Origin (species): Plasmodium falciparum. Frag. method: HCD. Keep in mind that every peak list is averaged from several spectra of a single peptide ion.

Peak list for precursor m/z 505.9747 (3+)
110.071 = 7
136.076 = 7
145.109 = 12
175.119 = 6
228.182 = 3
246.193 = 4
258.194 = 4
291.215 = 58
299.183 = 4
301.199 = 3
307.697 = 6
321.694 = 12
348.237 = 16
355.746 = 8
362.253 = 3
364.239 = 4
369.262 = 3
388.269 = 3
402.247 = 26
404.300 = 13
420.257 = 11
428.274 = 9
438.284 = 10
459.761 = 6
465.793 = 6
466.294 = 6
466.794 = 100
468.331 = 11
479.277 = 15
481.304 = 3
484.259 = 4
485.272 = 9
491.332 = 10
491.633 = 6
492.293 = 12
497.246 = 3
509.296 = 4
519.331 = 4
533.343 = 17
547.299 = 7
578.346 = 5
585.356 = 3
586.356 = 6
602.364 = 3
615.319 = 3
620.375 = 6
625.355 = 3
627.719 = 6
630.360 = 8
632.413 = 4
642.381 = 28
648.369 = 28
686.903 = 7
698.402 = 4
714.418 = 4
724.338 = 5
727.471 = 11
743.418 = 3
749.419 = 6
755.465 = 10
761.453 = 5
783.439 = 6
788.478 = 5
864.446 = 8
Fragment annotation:
- y1, 291.215
- y2, 420.257
- y3, 533.343
- y4, 648.369
- y5, 761.453
- b4, 642.381
- b4++, 321.694
- b5, 755.465
- b7++, 492.293
- y2-H2O, 402.247
- y4-H2O, 630.360
- b4-NH3, 625.355
- a5, 727.471
- whole tag, 145.109
Suggested sequence: [iTRAQ4plex]-RNLNIIDLEK[iTRAQ4plex]
Confidence: high
Modified residues: an iTRAQ 4-plex tag on the N-terminus and an iTRAQ 4-plex tag on K10; Formula: C61[13C]6H118N18[15N]2O19; Backbone bonds with an ion: 6 of 9; Residues the ladder does not order: R1-N4